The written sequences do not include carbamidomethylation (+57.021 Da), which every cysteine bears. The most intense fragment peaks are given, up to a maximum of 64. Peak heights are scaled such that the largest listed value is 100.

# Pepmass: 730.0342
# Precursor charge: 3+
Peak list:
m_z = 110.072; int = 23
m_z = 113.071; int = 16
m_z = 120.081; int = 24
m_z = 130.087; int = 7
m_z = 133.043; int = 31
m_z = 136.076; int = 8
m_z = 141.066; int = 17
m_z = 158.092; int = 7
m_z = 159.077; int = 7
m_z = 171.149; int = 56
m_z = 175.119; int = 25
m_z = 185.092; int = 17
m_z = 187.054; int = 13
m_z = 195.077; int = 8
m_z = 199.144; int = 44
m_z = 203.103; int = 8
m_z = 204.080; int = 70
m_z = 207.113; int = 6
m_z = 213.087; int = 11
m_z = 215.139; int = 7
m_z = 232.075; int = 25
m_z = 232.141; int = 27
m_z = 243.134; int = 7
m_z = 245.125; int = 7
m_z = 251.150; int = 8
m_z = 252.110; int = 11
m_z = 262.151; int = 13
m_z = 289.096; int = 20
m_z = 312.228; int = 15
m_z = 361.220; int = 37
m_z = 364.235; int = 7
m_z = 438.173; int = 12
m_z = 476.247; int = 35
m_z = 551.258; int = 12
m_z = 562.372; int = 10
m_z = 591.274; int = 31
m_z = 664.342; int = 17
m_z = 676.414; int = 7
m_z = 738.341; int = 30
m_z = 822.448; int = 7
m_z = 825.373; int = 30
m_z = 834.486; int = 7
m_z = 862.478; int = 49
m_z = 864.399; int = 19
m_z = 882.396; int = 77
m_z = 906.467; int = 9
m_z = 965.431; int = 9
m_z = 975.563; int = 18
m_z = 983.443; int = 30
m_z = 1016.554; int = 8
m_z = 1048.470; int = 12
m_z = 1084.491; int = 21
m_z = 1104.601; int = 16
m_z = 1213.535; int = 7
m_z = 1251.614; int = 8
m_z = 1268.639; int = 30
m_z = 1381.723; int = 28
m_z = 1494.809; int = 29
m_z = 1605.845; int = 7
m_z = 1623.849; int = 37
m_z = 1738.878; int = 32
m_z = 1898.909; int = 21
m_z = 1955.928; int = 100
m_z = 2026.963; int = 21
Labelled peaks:
- 175.119: y1+ +R
- 262.151: y2+ +S
- 361.220: y3+ +V
- 476.247: y4+ +D
- 591.274: y5+ +D
- 738.341: y6+ +F
- 825.373: y7+ +S
- 882.396: y8+ +G
- 983.443: y9+ +T
- 1084.491: y10+ +T
- 1213.535: y11+ +E
- 199.144: b2+ +VV
- 312.228: b3+ +I
- 562.372: b5+ +LH
- 676.414: b6+ +N
- 862.478: b8+ +GE
- 975.563: b9+ +I
- 1104.601: b10+ +E
- 158.092: y1-NH3+
- 245.125: y2-NH3+
- 965.431: y9-H2O+
- 171.149: a2+
- 834.486: a8+
- 141.066: internal TG-H2O
- 159.077: internal TG
- 185.092: internal TT-H2O
- 203.103: internal TT
- 215.139: internal EI-CO
- 243.134: internal EI
- 251.150: internal LH
- 252.110: internal HN
- 364.235: internal ILH
- 438.173: internal HNGE
- 110.072: Imm-H
- 120.081: Imm-F
Rank 1: VVILHNGEIETTGSFDDVSR
Probability: 99%
Close rivals: none in contention
Modified residues: none
Chemical formula: C94H150N26O34
Theoretical neutral mass: 2187.0808 Da
Intensity explained: 53%
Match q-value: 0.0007
Stretches of unproven order: L4-H5, G7-E8

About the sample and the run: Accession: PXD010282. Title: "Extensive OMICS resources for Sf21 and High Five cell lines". The study covers Spodoptera frugiperda and Trichoplusia ni. Sample conditions: strain: Sf21; material: cells; extract: tryptic peptides, high pH reversed-phase prefractionated; method: MaxQuant Andromeda peak list, HCD FTMS. Protein cleavage by trypsin. Note that fragments of known charge are reported as if singly charged.